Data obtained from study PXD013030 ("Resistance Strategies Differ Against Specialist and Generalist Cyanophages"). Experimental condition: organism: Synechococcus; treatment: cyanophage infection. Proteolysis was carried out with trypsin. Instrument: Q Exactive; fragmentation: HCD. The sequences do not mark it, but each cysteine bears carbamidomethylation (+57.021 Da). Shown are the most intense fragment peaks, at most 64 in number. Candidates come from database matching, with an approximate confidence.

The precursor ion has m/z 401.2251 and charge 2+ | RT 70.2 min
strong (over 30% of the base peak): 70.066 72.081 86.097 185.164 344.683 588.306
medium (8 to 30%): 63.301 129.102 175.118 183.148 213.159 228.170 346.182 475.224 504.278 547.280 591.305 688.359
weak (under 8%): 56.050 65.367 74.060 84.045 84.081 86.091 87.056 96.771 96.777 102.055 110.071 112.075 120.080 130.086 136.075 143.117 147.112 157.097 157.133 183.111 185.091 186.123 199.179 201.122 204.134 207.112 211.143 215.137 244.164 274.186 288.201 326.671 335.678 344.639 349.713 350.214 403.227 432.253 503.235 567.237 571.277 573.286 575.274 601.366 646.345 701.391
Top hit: LPSTEVR
Assignment confidence: almost certain, 99%
PTMs: none
Precursor error: -4.4 ppm
Matched intensity: 53%
Backbone bonds with an ion: 6 of 6
Observed mass: 800.436 Da
Residues whose order the peaks leave open: none
Ions assigned:
* 70.066 = Imm-P
* 72.081 = Imm-V
* 74.060 = Imm-T
* 84.045 = Imm-E-H2O
* 86.097 = Imm-L/I
* 102.055 = Imm-E
* 157.097 = int. PS-CO
* 175.118 = y1
* 183.148 = a2
* 185.091 = int. PS
* 211.143 = b2
* 274.186 = y2
* 335.678 = y6-H2O(2+)
* 344.683 = y6(2+)
* 403.227 = y3
* 504.278 = y4
* 591.305 = y5
* 688.359 = y6